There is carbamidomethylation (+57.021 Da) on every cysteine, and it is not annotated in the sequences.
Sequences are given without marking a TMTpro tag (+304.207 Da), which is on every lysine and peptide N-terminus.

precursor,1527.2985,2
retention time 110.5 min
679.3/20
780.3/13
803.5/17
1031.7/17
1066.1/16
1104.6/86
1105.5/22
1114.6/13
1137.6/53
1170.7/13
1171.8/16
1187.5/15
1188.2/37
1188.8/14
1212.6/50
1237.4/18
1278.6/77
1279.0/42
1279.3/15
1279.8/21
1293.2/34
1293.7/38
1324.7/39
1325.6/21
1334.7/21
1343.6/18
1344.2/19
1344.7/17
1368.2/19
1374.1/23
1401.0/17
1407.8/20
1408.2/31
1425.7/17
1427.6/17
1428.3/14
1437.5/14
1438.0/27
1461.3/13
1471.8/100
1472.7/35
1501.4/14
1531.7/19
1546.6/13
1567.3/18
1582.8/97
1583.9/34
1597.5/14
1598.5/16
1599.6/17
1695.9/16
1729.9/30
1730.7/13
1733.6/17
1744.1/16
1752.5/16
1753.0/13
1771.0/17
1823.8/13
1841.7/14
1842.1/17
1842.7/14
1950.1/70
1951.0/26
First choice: ITCPNVDGYFPSSVKPTITWY
Probability: 90%
Alternatives: none
PTMs: only the fixed ones | Formula: C130[13C]14H215N27[15N]4O39S | Calculated mass: 3052.5865 Da | Intensity explained: 48% | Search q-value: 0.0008 | Precursor neutral mass: 3052.582 Da
Assigned peaks: 679.3 b3, 780.3 y6, 1104.6 b7, 1105.5 b7+i, 1137.6 b15²⁺, 1188.2 y18²⁺, 1212.6 y7, 1293.2 b18²⁺, 1324.7 b9, 1325.6 b9+i, 1471.8 b10, 1472.7 b10+i, 1582.8 y11, 1583.9 y11+i, 1729.9 y12, 1730.7 y12+i, 1823.8 b14-H2O, 1950.1 y14, 1951.0 y14+i

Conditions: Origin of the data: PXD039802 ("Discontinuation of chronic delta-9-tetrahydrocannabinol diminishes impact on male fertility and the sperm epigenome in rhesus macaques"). Sample origin: Macaca mulatta. Recorded for this sample: run type: fraction series; material: seminal fluid; mixed conditions: pre-THC, moderate THC, heavy THC and post-discontinuation samples plus pooled reference. Digested with trypsin. Acquisition instrument: Orbitrap Fusion. Fragments were measured at unit resolution, so match them within 0.5 m/z.